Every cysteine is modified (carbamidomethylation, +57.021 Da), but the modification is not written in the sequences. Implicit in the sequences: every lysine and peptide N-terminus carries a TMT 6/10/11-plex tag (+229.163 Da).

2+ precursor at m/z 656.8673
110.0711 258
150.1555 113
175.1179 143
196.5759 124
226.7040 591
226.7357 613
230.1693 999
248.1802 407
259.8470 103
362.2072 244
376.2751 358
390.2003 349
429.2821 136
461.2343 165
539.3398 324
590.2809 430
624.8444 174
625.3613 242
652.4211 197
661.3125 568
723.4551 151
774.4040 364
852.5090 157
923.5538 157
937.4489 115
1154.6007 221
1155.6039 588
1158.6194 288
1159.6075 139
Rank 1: CAEAIYK (prob. 0.99)
Formula: C53[13C]8H99N11[15N]2O16S
Calculated monoisotopic mass: 1311.7263 Da
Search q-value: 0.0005
Protein match: Ribulose bisphosphate carboxylase large chain (rbcL, O03042)
Protein positions: 221-227
Organism: Arabidopsis thaliana
Termini: one end was not made by the enzyme
Labelled peaks: tag ion (230.1693), a1 (362.2072), y1 (376.2751), b1 (390.2003), b2 (461.2343), y2 (539.3398), b3 (590.2809), y3 (652.4211), b4 (661.3125), y4 (723.4551), b5 (774.4040), y5 (852.5090), y6 (923.5538), b6 (937.4489)

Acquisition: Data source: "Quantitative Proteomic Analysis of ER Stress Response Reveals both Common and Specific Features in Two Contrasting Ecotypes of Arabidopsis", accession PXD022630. The biological source of the sample is Arabidopsis thaliana. The sample: material: whole seedlings. The protease here was trypsin. Spectra were acquired by HCD fragmentation; the instrument was Q Exactive.